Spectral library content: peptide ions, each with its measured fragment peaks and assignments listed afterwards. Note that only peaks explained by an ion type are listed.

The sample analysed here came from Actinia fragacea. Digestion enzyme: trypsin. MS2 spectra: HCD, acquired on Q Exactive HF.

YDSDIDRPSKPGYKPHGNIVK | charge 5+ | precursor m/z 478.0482
129.10 28 [y1-H2O]
130.09 12 [y1-NH3]
136.08 100 [immonium Y]
147.11 16 [y1]
246.18 4 [y2]
251.10 7 [a2]
279.10 4 [b2]
300.08 5 [internal DSD-H2O]
318.09 3 [internal DSD]
382.72 5 [y7^2]
403.89 10 [y11^3]
530.32 3 [y5]
559.99 4 [y15^3]
598.33 7 [y16^3]
605.34 20 [y11^2]
636.02 9 [y17^3]
674.37 10 [y18^3]
764.44 12 [y7]
1014.48 4 [b18^2]
How sure: 0.99